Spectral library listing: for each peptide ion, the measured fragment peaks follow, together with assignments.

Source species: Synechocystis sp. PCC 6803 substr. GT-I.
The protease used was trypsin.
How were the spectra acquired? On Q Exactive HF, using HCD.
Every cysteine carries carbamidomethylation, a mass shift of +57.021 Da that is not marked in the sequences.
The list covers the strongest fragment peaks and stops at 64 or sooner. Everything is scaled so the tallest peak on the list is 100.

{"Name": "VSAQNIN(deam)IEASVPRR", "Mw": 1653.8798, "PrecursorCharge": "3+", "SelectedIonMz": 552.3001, "mass_to_charge": [131.08,136.08,159.08,159.11,169.10,175.12,183.08,187.11,200.10,200.14,201.12,228.13,233.13,240.13,243.11,275.17,287.14,297.12,314.15,341.18,343.21,401.18,407.73,411.25,412.22,420.22,428.27,460.58,464.21,464.27,478.92,481.24,483.22,498.78,513.27,514.26,521.29,521.79,577.84,578.33,626.34,626.84,634.86,635.35,682.35,685.41,690.37,690.87,698.88,699.38,704.86,717.38,734.41,734.90,769.41,769.91,777.92,778.41,783.41,797.43,814.46,927.54,1025.54,1042.56], "h": [11,4,11,27,24,13,6,22,16,6,4,2,7,14,5,7,6,4,7,2,10,5,14,4,5,8,7,11,6,100,2,6,4,2,5,4,4,98,2,37,2,8,10,82,4,6,10,34,4,32,4,4,11,54,10,14,11,69,4,7,6,11,5,10], "label": ["int SA-CO","","int SA","a2","b2-H2O","y1","","b2","int AQ","int NI-CO","","int NI","","b3-H2O","int QN","","int SAQ","","int AQN","","y6++","int SAQN","y7++","y3-NH3","","","y3","","","y8++","","","b5-NH3","","y9-NH3++","","","y9++","","y10++","y11-H2O++","y11-NH3++","","y11++","","y6","y12-H2O++","y12-NH3++","","y12++","","","","y13++","y14-H2O++","y14-NH3++","","y14++","","y7-NH3","y7","y8","y9-NH3","y9"]}
Confidence: firm, 99%

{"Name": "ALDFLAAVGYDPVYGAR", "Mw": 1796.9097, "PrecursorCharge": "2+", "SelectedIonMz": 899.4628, "mass_to_charge": [136.08,157.13,175.12,185.13,201.12,211.14,211.36,229.12,233.16,235.11,256.17,261.16,263.10,290.15,300.16,303.18,318.15,332.20,368.22,371.19,376.19,402.20,403.23,405.18,419.23,424.22,429.21,442.23,447.22,449.21,466.24,473.24,490.27,502.31,515.29,518.26,532.31,560.31,586.32,589.30,603.35,617.33,631.35,657.36,662.36,684.37,688.37,702.38,730.41,777.39,801.45,889.56,940.45,981.46,997.47,1069.57,1096.54,1146.60,1167.58,1238.62,1269.68,1351.70,1367.63,1480.71], "h": [4,4,8,8,2,2,2,2,3,4,3,7,6,3,26,5,4,7,3,4,14,2,5,2,9,2,2,3,23,2,4,4,3,2,4,17,5,7,5,14,2,4,10,2,100,2,6,12,2,10,2,3,15,2,95,2,41,2,41,46,2,10,2,2], "label": ["Y immonium","a2","y1","b2","int LD-CO","","","int LD","int FL-CO","int DF-CO","int LAA","int FL","int DF","","b3","y3","","int FLA","","","int LDF","","int FLAA","","a4","","b4-H2O","","b4","y4-NH3","y4","","","","","","a5","b5","","","a6","","b6","","y6","b7-H2O","","b7","","y7","b8","","y8","","y9","","y10","","y11","y12","","y13","",""]}
Confidence: firm, 99%